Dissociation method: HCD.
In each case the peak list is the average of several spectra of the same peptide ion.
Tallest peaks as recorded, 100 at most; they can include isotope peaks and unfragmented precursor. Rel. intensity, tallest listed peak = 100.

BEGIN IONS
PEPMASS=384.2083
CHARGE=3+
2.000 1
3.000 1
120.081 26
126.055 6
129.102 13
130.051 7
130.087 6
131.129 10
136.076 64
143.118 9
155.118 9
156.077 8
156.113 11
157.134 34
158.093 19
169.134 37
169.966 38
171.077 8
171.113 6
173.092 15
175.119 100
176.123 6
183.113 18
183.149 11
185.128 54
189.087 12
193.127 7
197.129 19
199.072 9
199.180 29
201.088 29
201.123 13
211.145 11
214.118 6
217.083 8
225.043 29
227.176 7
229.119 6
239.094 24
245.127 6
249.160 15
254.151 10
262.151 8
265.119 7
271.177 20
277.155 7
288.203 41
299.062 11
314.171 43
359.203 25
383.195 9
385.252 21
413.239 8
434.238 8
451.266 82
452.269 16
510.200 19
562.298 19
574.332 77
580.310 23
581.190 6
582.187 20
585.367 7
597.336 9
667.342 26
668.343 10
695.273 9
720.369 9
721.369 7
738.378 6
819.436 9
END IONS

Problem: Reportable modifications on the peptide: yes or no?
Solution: No, nothing to report.

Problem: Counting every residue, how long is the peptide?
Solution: It has 10 residues.

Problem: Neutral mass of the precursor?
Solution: Evaluating 3 × (m/z − 1.00728) gives 1149.603 Da.

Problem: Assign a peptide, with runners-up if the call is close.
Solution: LAEVASEYLR (prob. 0.99)

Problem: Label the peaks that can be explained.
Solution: y(1) = 175.119; y(2) = 288.203; y(3) = 451.266; y(4) = 580.310; y(5) = 667.342; y(6) = 738.378; b(2) = 185.128; b(3) = 314.171; b(4) = 413.239; y(1)-NH3 = 158.093; y(2)-NH3 = 271.177; y(3)-NH3 = 434.238; y(4)-H2O = 562.298; y(6)-H2O = 720.369; y(7)-H2O = 819.436; a(2) = 157.134; int(VA-CO) = 143.118; int(VA) = 171.113; int(AE-CO) = 173.092; int(SE-CO) = 189.087; int(SE-H2O) = 199.072; int(AE) = 201.088; int(EV-CO) = 201.123; int(SE) = 217.083; int(EV) = 229.119; int(YL-CO) = 249.160; int(YL) = 277.155; imm Y = 136.076; y(1) isotope = 176.123; y(3) isotope = 452.269; y(5) isotope = 668.343; y(6)-H2O isotope = 721.369

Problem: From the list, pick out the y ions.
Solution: y1, y2, y3, y4, y5 and y6.

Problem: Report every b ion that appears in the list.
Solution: b2, b3 and b4.

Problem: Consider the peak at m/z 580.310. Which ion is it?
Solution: Ion: y(4). m/z: 580.310. Corresponds to the last 4 residues (EYLR), charge 1+.

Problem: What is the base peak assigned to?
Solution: m/z 175.119, ion y(1), the last residue (R), charge 1+.